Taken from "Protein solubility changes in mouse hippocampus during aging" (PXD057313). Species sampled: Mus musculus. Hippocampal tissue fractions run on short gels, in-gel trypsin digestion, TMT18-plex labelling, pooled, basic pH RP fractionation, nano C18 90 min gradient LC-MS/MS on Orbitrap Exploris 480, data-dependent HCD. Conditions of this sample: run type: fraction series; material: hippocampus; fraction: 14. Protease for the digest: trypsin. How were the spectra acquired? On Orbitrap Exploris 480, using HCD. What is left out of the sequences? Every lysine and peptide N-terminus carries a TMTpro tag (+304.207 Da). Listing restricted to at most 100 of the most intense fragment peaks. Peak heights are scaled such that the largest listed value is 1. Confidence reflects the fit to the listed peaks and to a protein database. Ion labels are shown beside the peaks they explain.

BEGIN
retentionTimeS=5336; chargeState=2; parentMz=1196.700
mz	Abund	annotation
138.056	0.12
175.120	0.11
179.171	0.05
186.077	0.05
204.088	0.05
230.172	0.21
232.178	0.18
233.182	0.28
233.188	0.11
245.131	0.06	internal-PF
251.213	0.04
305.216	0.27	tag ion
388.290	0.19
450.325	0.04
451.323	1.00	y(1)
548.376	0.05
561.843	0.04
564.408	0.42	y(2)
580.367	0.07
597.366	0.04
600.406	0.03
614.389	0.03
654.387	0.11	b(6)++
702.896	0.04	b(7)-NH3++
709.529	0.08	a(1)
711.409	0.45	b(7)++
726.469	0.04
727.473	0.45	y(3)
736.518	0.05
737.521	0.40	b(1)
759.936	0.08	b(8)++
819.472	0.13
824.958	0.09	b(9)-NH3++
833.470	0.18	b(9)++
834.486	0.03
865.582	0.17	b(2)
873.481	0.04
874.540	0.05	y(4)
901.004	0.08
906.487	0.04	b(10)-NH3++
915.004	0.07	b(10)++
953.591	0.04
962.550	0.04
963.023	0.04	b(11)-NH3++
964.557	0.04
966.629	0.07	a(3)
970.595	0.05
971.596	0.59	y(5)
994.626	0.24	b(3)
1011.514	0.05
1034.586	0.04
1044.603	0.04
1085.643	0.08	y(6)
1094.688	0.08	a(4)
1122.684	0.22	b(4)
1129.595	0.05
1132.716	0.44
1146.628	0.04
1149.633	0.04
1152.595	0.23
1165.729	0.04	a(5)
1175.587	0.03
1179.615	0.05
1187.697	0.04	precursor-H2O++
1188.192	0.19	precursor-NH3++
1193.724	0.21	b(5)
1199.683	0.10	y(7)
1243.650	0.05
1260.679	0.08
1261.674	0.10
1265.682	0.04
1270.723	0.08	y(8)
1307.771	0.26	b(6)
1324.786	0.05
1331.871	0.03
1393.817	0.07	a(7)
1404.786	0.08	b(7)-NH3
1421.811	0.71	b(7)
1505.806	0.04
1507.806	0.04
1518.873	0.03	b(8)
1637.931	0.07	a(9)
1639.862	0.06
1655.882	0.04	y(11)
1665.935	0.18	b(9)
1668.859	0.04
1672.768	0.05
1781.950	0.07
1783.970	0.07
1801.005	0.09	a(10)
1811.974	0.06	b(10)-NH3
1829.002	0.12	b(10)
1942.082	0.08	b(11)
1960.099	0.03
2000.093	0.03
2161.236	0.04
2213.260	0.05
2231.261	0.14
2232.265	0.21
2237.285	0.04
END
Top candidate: KQEQANNPFYIK - very high
Molecular formula: C91[13C]21H177N21[15N]6O29
Monoisotopic mass: 2391.3732 Da
Bond coverage: 11 of 11
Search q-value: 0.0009
Species: Mus musculus
Precursor neutral mass: 2391.385 Da